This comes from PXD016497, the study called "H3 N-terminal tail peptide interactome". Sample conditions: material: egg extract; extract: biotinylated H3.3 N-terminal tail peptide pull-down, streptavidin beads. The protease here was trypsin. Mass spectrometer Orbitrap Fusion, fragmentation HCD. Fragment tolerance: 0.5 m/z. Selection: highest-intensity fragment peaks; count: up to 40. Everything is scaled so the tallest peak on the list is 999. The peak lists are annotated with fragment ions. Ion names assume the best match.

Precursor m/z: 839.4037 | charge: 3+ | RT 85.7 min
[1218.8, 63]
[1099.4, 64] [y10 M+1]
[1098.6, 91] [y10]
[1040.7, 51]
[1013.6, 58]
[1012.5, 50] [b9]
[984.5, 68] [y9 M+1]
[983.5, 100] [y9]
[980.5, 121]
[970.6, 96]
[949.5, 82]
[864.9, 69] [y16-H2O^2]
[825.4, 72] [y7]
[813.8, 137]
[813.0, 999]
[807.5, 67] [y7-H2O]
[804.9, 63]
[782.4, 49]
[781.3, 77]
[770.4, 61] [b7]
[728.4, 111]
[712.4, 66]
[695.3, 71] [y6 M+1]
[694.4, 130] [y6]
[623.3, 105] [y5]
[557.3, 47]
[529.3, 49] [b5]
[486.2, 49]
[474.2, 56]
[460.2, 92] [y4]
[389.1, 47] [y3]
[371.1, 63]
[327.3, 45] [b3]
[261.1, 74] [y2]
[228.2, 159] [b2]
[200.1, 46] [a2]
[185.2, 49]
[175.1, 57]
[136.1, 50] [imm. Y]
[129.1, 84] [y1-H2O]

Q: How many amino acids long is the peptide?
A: 23 residues long.

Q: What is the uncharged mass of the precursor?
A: First m/z − 1.00728, then × 3: 2515.189 Da.

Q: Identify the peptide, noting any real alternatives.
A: LNVSDLQLETGTFDGTMAYAQNK
ID confidence: firm

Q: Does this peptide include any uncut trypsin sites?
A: No, none.

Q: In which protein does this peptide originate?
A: Dehydrogenase/reductase (SDR family) member 12 L homeolog (dhrs12.L, Q66J66), residues 183 to 205; it is shared, with other genes numbering 1.